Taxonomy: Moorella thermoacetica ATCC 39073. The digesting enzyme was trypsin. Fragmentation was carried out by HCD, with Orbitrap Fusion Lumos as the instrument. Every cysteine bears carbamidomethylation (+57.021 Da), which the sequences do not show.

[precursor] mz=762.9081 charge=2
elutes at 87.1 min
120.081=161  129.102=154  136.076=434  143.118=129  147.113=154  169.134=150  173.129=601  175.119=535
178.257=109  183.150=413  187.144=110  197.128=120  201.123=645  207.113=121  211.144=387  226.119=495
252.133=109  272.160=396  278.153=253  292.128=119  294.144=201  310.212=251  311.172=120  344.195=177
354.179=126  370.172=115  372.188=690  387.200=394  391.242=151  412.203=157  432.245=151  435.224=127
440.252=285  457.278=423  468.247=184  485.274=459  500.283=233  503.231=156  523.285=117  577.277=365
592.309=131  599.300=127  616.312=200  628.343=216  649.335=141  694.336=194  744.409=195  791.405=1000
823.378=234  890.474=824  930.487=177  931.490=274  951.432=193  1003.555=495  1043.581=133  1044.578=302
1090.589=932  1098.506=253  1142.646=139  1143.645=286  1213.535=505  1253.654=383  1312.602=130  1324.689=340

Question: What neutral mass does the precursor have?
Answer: Neutral mass = 2 × (m/z − 1.00728) = 1523.802 Da.

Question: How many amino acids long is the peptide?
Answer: Residues: 13.

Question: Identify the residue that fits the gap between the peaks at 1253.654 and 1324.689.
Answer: The spacing comes out at 71.035. That corresponds to alanine (A), residue mass 71.037.

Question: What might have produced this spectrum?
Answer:
  SLAYSLVYQLPDR, confident, 99%

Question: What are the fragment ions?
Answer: 791.405: y6, 1090.589: y9, 890.474: y7, 201.123: b2, 173.129: a2, 175.119: y1, 1003.555: y8, 136.076: immonium Y, 183.150: int(LP-28), 272.160: b3, 387.200: y3, 211.144: int(LP), 1253.654: y10, 1324.689: y11, 500.283: y4, 628.343: y5, 435.224: b4, 292.128: int(YQ), 370.172: y3-17

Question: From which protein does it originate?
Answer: Phenylalanine--tRNA ligase beta subunit (pheT, Q2RHN8), residues 763 to 775 (other genes whose proteins hold it: 2).

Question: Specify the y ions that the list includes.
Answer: y1, y3, y4, y5, y6, y7, y8, y9, y10 and y11.

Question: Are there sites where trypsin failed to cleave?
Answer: Zero.

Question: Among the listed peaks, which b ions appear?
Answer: b2, b3 and b4.